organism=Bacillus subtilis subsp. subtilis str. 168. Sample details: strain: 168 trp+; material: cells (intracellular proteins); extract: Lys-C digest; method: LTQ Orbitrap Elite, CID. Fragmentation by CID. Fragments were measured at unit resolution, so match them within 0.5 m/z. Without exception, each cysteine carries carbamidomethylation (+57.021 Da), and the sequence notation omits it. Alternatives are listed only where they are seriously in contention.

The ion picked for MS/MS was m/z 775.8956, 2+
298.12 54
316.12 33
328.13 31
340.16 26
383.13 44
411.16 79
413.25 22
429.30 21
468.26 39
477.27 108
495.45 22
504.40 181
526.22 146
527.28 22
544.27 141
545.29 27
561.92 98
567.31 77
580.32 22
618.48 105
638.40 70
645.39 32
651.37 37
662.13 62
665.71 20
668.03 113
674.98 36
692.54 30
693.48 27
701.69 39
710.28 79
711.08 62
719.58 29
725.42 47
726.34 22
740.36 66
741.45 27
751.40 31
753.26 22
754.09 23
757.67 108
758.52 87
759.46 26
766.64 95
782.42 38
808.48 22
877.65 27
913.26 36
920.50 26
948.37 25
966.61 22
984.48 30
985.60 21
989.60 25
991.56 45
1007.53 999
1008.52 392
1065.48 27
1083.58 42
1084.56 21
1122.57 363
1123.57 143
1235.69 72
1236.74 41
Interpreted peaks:
mz,ion
340.16,y3
468.26,y4
567.31,y5
638.40,y6
725.42,y7
782.42,y8
1007.53,y10
504.40,y10^2
1122.57,y11
561.92,y11^2
1235.69,y12
618.48,y12^2
668.03,y13^2
316.12,b3
429.30,b4
544.27,b5
984.48,b10
1083.58,b11
989.60,y10-H2O
298.12,b3-H2O
411.16,b4-H2O
526.22,b5-H2O
751.40,b7-H2O
808.48,b8-H2O
1065.48,b11-H2O
766.64,precursor-H2O^2
545.29,b5 iso1
726.34,y7 iso1
985.60,b10 iso1
1008.52,y10 iso1
1084.56,b11 iso1
1123.57,y11 iso1
1236.74,y12 iso1
Proposed peptide: ESVLDPQGSAVQHAL
Confidence: firm
Theoretical neutral mass: 1549.7736 Da | Error: +1.9 ppm | Explained intensity: 74% | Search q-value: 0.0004 | Protein: Phosphoribosylformylglycinamidine synthase subunit PurS (purS, P12049) | Protein positions: 12-26 | Precursor neutral mass: 1549.777 Da | Specificity: one end was not made by the enzyme